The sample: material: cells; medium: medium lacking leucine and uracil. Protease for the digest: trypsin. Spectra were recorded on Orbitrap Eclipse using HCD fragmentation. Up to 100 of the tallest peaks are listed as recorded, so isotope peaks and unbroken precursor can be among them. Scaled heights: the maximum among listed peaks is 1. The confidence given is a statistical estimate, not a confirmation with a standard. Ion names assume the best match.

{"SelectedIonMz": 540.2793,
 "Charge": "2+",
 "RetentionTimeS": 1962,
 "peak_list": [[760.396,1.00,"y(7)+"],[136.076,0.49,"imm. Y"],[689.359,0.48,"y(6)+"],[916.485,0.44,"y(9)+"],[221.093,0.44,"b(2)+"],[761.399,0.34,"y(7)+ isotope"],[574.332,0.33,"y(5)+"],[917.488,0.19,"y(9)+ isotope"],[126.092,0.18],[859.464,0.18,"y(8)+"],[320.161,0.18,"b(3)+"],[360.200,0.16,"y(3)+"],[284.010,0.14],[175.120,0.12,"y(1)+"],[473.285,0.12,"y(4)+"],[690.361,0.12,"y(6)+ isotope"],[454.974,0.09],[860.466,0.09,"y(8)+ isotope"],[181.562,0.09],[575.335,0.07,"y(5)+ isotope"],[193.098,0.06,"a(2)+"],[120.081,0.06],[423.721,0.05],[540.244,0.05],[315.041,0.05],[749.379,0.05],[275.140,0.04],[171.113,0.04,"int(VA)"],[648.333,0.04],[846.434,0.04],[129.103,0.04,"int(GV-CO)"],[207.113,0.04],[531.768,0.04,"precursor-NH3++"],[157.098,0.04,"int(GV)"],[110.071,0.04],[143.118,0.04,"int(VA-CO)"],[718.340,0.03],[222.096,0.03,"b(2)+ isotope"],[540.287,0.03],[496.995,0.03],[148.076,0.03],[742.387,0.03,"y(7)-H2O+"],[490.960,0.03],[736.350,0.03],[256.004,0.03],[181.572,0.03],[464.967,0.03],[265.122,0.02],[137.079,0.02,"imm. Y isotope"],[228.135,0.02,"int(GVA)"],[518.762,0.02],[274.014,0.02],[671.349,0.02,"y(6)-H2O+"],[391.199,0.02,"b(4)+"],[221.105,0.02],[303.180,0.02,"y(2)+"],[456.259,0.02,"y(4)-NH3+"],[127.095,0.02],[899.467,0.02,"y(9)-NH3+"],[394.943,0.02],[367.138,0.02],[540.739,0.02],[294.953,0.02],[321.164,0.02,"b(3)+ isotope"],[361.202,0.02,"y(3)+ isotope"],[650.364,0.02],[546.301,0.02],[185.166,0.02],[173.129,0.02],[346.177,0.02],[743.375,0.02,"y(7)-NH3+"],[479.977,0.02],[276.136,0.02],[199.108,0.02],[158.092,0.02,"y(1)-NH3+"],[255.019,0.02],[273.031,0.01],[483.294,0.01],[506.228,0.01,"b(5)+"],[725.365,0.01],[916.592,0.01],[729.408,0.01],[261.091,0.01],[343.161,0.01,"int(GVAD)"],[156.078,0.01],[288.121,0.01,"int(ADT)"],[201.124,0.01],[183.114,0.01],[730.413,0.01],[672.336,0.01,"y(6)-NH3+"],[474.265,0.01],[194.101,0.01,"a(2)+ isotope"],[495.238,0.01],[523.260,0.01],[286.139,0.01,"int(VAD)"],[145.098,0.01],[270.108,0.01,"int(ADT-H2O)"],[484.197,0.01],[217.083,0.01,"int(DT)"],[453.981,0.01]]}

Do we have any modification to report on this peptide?
No, none to report.

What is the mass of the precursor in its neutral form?
Evaluating 2 × (m/z − 1.00728) gives 1078.544 Da.

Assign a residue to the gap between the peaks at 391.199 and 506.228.
Measured gap 115.029 versus residue mass 115.027: a match to aspartate (D).

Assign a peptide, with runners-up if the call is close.
YGVADTLGQR (confident, 99%)

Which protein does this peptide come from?
Adenylate cyclase (CYR1, P08678), residues 1358 to 1367.

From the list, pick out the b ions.
b2, b3, b4 and b5.